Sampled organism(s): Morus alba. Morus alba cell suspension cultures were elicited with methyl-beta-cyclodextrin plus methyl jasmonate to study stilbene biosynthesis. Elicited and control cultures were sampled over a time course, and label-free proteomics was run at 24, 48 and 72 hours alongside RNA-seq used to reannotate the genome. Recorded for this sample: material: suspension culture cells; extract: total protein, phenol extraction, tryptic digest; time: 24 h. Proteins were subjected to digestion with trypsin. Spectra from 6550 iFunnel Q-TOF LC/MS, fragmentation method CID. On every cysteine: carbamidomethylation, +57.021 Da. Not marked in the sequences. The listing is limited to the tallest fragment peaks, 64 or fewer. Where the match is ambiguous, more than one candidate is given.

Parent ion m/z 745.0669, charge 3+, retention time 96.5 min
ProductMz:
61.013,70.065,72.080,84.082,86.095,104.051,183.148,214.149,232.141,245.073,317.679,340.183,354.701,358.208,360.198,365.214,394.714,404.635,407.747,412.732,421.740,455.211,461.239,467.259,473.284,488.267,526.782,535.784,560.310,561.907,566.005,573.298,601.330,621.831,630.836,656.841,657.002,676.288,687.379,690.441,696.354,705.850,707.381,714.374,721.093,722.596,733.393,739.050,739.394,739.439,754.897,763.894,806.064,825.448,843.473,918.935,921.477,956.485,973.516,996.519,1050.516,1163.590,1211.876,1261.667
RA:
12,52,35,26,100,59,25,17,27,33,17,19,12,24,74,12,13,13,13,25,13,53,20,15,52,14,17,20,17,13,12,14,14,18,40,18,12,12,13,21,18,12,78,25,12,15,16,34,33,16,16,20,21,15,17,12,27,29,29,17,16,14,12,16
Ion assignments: y2 +GR at 232.141, y3 +Q at 360.198, y4 +I at 473.284, y5 +S at 560.310, y6 +F at 707.381, y8 +DV at 921.477, y8++ at 461.239, y9 +E at 1050.516, y10 +I at 1163.590, y11++ +P at 630.836, y12++ +M at 696.354, y17++ at 996.519, b7++ at 421.740, b8 +M at 973.516, b9++ +P at 535.784, b11++ +IE at 656.841, b12++ +D at 714.374, b13++ +V at 763.894, y10-H2O++ at 573.298, y11-H2O++ at 621.831, b4-H2O at 467.259, b7-NH3 at 825.448, b7-H2O++ at 412.732, b8-NH3 at 956.485, b9-H2O++ at 526.782, b12-NH3++ at 705.850, b13-H2O++ at 754.897, p-H2O+++ at 739.050, p-NH3+++ at 739.394, int. PIE at 340.183, int. PIED at 455.211, Imm-P at 70.065, Imm-V at 72.080, Imm-L/I at 86.095, Imm-M at 104.051
Peptide matches:
1) QLDKPFLMPIEDVFSIQGR (99%)
Modifications: none | Formula: C102H161N25O29S | Mass error: +7.9 ppm | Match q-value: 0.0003 | Protein: Elongation factor Tu (L484_025018, W9QVI5) | Measured neutral mass: 2232.179 Da | Stretches of unproven order: Q1-L2, D3-L7, G18-R19